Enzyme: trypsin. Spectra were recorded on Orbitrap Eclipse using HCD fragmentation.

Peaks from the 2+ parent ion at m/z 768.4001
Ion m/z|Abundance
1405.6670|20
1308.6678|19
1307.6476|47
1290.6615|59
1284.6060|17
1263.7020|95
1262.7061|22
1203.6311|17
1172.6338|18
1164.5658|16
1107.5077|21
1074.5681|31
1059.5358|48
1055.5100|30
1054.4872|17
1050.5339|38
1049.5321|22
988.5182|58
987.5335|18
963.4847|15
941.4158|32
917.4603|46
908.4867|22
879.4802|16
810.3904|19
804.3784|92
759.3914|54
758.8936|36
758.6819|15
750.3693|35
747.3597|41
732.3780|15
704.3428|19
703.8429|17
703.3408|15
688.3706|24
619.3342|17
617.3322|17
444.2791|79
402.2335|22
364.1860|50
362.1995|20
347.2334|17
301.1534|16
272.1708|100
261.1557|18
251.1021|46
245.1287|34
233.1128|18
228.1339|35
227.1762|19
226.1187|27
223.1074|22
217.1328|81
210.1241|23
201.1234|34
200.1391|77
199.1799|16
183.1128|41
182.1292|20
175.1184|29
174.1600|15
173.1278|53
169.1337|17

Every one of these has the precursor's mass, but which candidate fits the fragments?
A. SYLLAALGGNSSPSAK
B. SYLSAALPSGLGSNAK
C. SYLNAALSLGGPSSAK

SYLLAALGGNSSPSAK, candidate A. Matching b and y ions: 10 for A, 3 for B and 4 for C.

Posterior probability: 0.99
Peak annotations: 402.2335 -> y4 | 747.3597 -> y8 | 804.3784 -> y9 | 917.4603 -> y10 | 988.5182 -> y11 | 1059.5358 -> y12 | 1172.6338 -> y13 | 251.1021 -> b2 | 364.1860 -> b3 | 619.3342 -> b6 | 200.1391 -> y2-H2O | 201.1234 -> y2-NH3 | 223.1074 -> a2 | 759.3914 -> precursor-H2O(2+) | 228.1339 -> LGG internal